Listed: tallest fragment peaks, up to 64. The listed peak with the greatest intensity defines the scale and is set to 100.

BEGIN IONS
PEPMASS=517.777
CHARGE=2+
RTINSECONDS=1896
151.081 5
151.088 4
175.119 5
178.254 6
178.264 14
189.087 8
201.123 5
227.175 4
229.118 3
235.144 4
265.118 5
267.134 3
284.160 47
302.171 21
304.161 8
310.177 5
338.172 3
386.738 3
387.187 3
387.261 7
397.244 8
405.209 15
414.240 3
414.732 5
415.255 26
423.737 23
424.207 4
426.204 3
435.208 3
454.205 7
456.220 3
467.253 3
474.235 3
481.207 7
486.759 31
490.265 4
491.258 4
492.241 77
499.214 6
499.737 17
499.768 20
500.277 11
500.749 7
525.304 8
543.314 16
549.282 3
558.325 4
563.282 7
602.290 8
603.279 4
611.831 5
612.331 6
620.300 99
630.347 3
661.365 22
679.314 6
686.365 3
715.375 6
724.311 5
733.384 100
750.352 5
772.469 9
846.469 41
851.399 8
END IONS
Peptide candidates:
1. TSILQSTER | firm, 99%
Chemical formula: C42H75N13O17 | Calculated mass: 1033.5404 Da | Intensity explained: 68% | Bonds covered: 8 of 8 | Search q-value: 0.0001 | From protein: Sodium-dependent lysophosphatidylcholine symporter 1 (MFSD2A, Q8NA29) | Location: 18-26 | Taxon: Homo sapiens | Precursor neutral mass: 1033.539 Da | Order taken from the database: none
Marked peaks: 733.384 (y6+), 620.300 (y5+), 492.241 (y4+), 284.160 (b3-H2O+), 846.469 (y7+), 415.255 (b4+), 423.737 (y7++), 302.171 (b3+), 543.314 (b5+), 405.209 (y3+), 525.304 (b5-H2O+), 602.290 (y5-H2O+), 189.087 (b2+), 397.244 (b4-H2O+), 304.161 (y2+), 387.261 (a4+), 715.375 (y6-H2O+), 612.331 (b6-H2O+), 175.119 (y1+), 201.123 (int. SI), 414.732 (y7-H2O++), 603.279 (y5-NH3+), 227.175 (int. IL), 467.253 (y8++), 630.347 (b6+), 474.235 (y4-H2O+)

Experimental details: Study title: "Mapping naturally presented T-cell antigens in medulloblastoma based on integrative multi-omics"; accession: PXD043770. Sample: Homo sapiens. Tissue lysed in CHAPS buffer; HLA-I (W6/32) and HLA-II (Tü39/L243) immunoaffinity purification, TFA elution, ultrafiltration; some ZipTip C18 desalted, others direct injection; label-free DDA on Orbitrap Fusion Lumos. Conditions of this sample: material: brain tumor tissue; clinical group: medulloblastoma; extract: HLA class I immunoprecipitation (W6/32). Digestion enzyme: none used. Acquired on Orbitrap Fusion Lumos with CID.